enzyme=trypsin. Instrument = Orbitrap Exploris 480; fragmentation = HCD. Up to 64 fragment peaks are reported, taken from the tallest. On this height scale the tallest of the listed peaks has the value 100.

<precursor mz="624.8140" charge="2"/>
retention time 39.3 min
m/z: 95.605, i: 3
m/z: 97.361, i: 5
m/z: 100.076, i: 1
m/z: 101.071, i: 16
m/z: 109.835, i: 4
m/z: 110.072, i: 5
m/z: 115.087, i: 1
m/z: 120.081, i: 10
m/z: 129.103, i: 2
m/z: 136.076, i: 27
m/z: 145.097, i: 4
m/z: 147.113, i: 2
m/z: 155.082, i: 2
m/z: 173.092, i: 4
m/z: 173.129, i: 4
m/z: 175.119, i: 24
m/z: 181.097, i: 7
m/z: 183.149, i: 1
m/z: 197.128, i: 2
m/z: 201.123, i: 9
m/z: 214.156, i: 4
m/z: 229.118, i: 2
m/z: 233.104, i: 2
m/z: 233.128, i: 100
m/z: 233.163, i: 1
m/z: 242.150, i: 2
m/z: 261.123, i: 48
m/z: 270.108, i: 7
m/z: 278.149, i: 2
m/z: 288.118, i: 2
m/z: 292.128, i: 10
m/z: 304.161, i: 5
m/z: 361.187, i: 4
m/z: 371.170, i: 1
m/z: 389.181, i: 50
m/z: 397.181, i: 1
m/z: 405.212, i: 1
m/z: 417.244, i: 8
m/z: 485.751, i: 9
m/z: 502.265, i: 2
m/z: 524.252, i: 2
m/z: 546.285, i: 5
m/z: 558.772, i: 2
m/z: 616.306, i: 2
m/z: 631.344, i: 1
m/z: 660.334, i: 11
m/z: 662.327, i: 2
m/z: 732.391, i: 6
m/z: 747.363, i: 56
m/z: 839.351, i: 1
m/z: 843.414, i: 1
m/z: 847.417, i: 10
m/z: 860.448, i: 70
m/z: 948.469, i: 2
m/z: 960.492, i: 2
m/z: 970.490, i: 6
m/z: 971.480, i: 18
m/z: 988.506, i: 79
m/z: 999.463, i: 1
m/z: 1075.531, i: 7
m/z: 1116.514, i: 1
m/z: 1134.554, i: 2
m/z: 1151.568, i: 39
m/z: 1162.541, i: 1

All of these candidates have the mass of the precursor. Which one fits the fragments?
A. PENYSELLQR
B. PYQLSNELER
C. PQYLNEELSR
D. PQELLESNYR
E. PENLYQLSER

Result: B, PYQLSNELER. Matched ions (b and y): 2 for A, 12 for B, 7 for C, 2 for D and 3 for E.

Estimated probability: 0.99
Annotation: y1 = 175.119 | y2 = 304.161 | y3 = 417.244 | y4 = 546.285 | y5 = 660.334 | y6 = 747.363 | y7 = 860.448 | y8 = 988.506 | y9 = 1151.568 | b2 = 261.123 | b3 = 389.181 | b4 = 502.265 | y7-NH3 = 843.414 | y8-H2O = 970.490 | y8-NH3 = 971.480 | y8-H2O²⁺ = 485.751 | b3-H2O = 371.170 | a2 = 233.128 | a3 = 361.187 | p-NH3²⁺ = 616.306 | internal LS-CO = 173.129 | internal LS = 201.123 | internal QL-CO = 214.156 | internal QL = 242.150 | internal YQ = 292.128 | internal YQL = 405.212 | imm. Q = 101.071 | imm. Y = 136.076